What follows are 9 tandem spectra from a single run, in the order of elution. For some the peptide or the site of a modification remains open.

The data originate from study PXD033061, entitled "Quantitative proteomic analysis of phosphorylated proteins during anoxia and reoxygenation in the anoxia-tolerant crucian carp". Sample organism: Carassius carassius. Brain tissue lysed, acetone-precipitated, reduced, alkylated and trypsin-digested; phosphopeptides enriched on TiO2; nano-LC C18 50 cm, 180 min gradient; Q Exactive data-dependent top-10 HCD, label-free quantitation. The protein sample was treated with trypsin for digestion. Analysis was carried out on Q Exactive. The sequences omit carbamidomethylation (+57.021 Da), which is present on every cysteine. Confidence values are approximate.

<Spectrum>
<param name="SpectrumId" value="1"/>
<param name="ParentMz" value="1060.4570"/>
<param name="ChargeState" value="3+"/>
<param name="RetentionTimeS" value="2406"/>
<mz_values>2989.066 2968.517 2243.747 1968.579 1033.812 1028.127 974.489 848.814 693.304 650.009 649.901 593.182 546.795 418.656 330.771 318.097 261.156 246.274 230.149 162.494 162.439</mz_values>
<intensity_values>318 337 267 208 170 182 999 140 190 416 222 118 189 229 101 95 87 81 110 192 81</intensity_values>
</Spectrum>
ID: TKEYISNDAAQSDDDEKS[+79.9663]QPALTDTDGGK (confidence 20%); else TKEYIS[+79.9663]NDAAQSDDDEKSQPALTDTDGGK (confidence 15%); else TKEYISNDAAQS[+79.9663]DDDEKSQPALTDTDGGK (confidence 15%); else TKEY[+79.9663]ISNDAAQSDDDEKSQPALTDTDGGK (confidence 5%)
Peak annotations, taking the likeliest candidate: 974.489 y10 | 693.304 y7 | 230.149 b2 | 261.156 y3

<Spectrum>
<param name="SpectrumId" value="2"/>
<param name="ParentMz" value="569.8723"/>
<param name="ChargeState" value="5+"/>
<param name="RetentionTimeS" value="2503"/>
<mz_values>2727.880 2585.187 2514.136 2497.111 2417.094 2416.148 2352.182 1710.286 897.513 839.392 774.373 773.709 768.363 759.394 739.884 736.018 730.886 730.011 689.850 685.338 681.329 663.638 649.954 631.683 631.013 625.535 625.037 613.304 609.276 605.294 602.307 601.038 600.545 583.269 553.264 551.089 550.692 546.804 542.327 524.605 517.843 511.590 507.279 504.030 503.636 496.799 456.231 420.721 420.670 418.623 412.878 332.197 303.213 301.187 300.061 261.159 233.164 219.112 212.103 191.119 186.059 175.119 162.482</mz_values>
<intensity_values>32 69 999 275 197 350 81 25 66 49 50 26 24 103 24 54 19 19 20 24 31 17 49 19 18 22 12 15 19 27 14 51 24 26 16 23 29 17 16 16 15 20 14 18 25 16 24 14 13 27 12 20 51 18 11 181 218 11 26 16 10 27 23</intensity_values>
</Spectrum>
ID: IFAPNTDQM[+15.9949]HVVDHLKGS[+79.9663]PTEEKR (confidence 90%)
Modifications: oxidation on M9 and phosphorylation on S18; Theoretical neutral mass: 2844.3266 Da; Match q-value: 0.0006; Source protein: Glutamine amidotransferase-like class 1 domain-containing protein 3A, mitochondrial (zgc:162944, A0A6P6KPA3)
Peak annotations: 2514.136 y21 | 2416.148 y21-98 | 2497.111 y21-17 | 233.164 a2 | 2417.094 y20 | 261.159 b2 | 759.394 y6 | 2585.187 y22 | 303.213 y2 | 681.329 y11^2 | 175.119 y1 | 212.103 int(PN) | 503.636 y21^5 | 768.363 y19^3 | 685.338 b12^2 | 689.850 y12-98^2 | 332.197 b3 | 191.119 int(FA-28) | 517.843 y22^5 | 507.279 y9-98^2 | 219.112 int(FA)

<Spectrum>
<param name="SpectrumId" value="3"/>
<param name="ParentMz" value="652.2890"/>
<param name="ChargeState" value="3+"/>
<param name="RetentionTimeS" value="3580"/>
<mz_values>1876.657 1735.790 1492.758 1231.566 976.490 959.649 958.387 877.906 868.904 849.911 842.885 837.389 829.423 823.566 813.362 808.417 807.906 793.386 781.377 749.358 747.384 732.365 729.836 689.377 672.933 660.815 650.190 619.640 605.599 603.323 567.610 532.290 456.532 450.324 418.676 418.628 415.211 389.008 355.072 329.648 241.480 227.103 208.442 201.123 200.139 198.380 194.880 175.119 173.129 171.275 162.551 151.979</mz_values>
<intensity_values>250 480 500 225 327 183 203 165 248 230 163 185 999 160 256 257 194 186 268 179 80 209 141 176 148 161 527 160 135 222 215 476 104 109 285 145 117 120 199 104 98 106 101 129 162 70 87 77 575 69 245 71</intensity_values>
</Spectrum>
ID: SALS[+79.9663]CDHKFPEAPYPR (confidence 80%); else S[+79.9663]ALSCDHKFPEAPYPR (confidence 10%)
Source protein: Uncharacterized protein LOC113045794 isoform X1 (LOC113045794, A0A6P6JRK3)
Peak annotations, taking the likeliest candidate: 829.423 y7 | 532.290 y4 | 976.490 y8 | 849.911 y14-98^2 | 603.323 y5 | 732.365 y6 | 619.640 parent-98^3 | 415.211 y7^2 | 175.119 y1

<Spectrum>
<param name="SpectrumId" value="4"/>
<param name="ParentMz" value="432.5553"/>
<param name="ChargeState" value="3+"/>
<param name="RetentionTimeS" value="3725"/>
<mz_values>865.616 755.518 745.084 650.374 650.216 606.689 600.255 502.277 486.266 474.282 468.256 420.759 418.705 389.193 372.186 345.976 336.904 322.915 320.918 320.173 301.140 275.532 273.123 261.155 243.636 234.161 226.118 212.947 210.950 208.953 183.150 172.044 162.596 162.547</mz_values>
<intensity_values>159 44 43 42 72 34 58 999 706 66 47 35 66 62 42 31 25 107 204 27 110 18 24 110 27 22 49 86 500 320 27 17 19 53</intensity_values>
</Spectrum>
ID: RYS[+79.9663]LPLPQGGK (confidence 99%)
Modifications: phosphorylation on S3; Theoretical neutral mass: 1294.6435 Da; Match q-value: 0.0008
Peak annotations: 502.277 b4-98 | 486.266 y5 | 261.155 y3 | 389.193 b3-98 | 600.255 b4 | 226.118 int(PQ) | 372.186 y4-17 | 320.173 b2 | 243.636 y5^2

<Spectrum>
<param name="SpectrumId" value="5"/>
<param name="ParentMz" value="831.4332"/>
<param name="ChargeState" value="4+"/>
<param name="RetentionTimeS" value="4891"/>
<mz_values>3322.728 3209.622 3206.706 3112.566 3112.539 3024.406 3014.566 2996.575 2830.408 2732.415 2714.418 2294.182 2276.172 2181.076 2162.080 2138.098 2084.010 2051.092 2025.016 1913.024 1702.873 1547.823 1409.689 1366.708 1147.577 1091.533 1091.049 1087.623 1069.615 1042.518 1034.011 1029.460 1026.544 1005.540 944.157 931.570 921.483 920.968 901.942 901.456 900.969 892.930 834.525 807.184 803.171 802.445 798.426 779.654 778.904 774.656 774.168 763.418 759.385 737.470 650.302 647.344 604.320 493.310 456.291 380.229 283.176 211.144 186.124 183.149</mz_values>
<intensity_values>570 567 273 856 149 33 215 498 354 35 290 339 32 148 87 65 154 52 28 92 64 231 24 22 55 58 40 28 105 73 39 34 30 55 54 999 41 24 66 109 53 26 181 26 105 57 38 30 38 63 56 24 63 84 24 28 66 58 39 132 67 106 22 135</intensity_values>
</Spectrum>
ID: LPPGKPSAGDVNRPFSPPVHSSS[+79.9663]PPPLAPLAR (confidence 65%); else LPPGKPSAGDVNRPFSPPVHSS[+79.9663]SPPPLAPLAR (confidence 15%); else LPPGKPSAGDVNRPFSPPVHS[+79.9663]SSPPPLAPLAR (confidence 10%)
Source protein: SH3-containing GRB2-like protein 3-interacting protein 1 isoform X1 (sgip1a, A0A6P6PIR6)
Peak annotations, taking the likeliest candidate: 931.570 y9 | 3112.566 y30 | 3209.622 y31 | 2830.408 y27 | 2294.182 b23-98 | 3014.566 y30-98 | 834.525 y8 | 183.149 a2 | 380.229 int(PPGK) | 211.144 b2 | 737.470 y7 | 283.176 int(PGK) | 2138.098 b21 | 1702.873 y16 | 493.310 b5 | 1147.577 b23-98^2 | 944.157 y27^3 | 2051.092 b20 | 456.291 y4 | 2732.415 y27-98 | 1026.544 b30^3 | 1087.623 y11-98 | 1409.689 y13 | 1366.708 y27-98^2 | 186.124 int(GK)

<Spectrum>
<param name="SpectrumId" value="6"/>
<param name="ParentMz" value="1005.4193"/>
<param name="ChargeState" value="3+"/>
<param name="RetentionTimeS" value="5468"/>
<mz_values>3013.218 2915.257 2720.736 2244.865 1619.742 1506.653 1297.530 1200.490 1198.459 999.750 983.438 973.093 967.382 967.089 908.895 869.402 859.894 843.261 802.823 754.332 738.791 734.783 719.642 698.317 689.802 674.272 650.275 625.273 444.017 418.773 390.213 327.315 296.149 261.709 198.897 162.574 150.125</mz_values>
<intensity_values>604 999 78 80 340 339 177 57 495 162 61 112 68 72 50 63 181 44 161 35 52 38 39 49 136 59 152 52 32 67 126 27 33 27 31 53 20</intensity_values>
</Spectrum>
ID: AGS[+79.9663]RLSAEDGGHEEQLVSFDNDDDWGK (confidence 45%); else AGSRLS[+79.9663]AEDGGHEEQLVSFDNDDDWGK (confidence 45%)
Source protein: Syntaxin-12 (LOC113119164, A0A6P6RFJ6)
Peak annotations, taking the likeliest candidate: 1198.459 y10 | 1619.742 b16-98 | 1506.653 b15-98 | 1297.530 y11 | 999.750 parent-17^3 | 802.823 b15^2 | 689.802 b14-98^2 | 390.213 y3 | 967.382 b9 | 869.402 b9-98 | 674.272 b13^2 | 1200.490 b12-18 | 625.273 b13-98^2 | 738.791 b14^2 | 908.895 b17^2

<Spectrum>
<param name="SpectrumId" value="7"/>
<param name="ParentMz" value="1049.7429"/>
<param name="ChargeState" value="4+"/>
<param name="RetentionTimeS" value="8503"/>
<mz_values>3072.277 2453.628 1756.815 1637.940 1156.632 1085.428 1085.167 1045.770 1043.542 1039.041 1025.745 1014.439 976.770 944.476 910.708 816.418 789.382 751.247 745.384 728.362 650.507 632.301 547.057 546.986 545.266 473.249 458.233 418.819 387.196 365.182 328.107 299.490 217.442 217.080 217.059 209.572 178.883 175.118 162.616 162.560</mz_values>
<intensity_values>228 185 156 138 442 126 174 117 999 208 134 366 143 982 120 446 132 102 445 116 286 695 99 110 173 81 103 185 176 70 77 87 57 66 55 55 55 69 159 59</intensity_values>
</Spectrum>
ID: AVSEQHSEATGGDS[+79.9663]PKDESKPPYSYAQLIVQAISSAPDR (confidence 40%); else AVSEQHS[+79.9663]EATGGDSPKDESKPPYSYAQLIVQAISSAPDR (confidence 10%); else AVS[+79.9663]EQHSEATGGDSPKDESKPPYSYAQLIVQAISSAPDR (confidence 10%); else AVSEQHSEATGGDSPKDES[+79.9663]KPPYSYAQLIVQAISSAPDR (confidence 10%)
Peak annotations, taking the likeliest candidate: 1043.542 y10 | 944.476 y9 | 632.301 y6 | 816.418 y8 | 745.384 y7 | 1156.632 y11 | 387.196 y3 | 545.266 y5 | 728.362 y7-17 | 458.233 y4 | 175.118 y1 | 217.080 int(SE)

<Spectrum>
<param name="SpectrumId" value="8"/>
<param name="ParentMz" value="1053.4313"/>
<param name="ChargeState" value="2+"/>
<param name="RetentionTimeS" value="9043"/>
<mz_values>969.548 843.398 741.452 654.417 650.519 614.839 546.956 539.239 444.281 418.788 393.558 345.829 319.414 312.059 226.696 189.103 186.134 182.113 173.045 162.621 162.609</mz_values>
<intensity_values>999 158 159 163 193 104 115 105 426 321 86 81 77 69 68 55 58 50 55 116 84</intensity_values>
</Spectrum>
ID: no confident match

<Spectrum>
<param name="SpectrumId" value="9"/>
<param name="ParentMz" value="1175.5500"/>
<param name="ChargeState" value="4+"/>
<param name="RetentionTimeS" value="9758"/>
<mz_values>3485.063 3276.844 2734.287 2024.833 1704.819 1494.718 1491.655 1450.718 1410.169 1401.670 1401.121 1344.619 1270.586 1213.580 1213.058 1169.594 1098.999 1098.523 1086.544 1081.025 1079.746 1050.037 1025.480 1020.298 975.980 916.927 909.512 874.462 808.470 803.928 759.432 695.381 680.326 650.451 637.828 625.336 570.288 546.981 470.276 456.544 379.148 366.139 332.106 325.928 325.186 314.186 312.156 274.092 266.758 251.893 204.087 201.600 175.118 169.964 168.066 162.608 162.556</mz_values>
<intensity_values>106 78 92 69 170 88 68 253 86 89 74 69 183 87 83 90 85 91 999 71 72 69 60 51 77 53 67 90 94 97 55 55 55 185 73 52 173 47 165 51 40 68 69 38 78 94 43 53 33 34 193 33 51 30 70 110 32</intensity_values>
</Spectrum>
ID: [-17.0265]-QVTPPFKPQITDDYGLDNFDTQFTNEPVQLT[+79.9663]PDDEDVIKR (confidence 90%)
Modifications: cyclisation to pyroglutamate on the N-terminus and phosphorylation on T31; Theoretical neutral mass: 4698.1691 Da; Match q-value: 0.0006
Peak annotations: 1086.544 y9 | 1450.718 b13 | 1270.586 y21^2 | 1704.819 y14 | 470.276 int(PPFK) | 803.928 y14-98^2 | 2734.287 b24-18 | 1098.523 y18^2 | 874.462 y7 | 1169.594 y10-98 | 1494.718 y26-98^2 | 1213.058 y20^2 | 325.186 int(PVQ) | 975.980 y17-98^2 | 1401.121 y23^2 | 332.106 int(TDD) | 1491.655 y12-17 | 759.432 y6 | 175.118 y1 | 312.156 b3